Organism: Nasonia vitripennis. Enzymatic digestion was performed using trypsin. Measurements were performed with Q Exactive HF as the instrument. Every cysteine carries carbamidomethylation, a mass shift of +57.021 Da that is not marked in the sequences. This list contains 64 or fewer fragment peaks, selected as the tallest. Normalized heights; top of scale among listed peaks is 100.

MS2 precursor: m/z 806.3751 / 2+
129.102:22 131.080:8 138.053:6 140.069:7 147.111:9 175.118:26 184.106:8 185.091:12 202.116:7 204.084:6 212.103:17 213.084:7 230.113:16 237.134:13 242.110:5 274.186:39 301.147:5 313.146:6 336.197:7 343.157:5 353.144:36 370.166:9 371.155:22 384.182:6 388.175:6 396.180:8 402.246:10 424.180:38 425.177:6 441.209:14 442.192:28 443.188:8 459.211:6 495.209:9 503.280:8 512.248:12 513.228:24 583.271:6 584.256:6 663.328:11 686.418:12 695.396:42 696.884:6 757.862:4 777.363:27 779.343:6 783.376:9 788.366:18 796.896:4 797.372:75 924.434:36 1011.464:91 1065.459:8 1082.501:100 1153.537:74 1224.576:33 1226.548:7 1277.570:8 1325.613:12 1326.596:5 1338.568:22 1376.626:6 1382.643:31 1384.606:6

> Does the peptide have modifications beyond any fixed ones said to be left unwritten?
Negative.

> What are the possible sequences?
QTGTAAASFNCTGAVR (0.90)

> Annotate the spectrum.
  175.118 y1
  202.116 a2
  212.103 b2-H2O
  213.084 b2-NH3
  230.113 b2
  274.186 y2
  301.147 internal GTAA
  370.166 b4-H2O
  371.155 b4-NH3
  402.246 y4
  441.209 b5-H2O
  442.192 b5-NH3
  512.248 b6-H2O
  513.228 b6-NH3
  663.328 y6
  777.363 y7
  797.372 parent-H2O++
  924.434 y8
  1011.464 y9
  1082.501 y10
  1153.537 y11
  1224.576 y12
  1325.613 y13
  1338.568 b14
  1382.643 y14

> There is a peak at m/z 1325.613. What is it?
The peak at m/z 1325.613 belongs to y13, i.e. the last 13 residues (TAAASFNCTGAVR), charge 1+.

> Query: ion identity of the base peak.
The peak at m/z 1082.501 is assigned to y10, which represents the last 10 residues (ASFNCTGAVR), charge 1+.

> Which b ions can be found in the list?
b2 and b14.

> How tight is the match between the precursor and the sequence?
-7.1 ppm, based on a calculated m/z of 806.3808.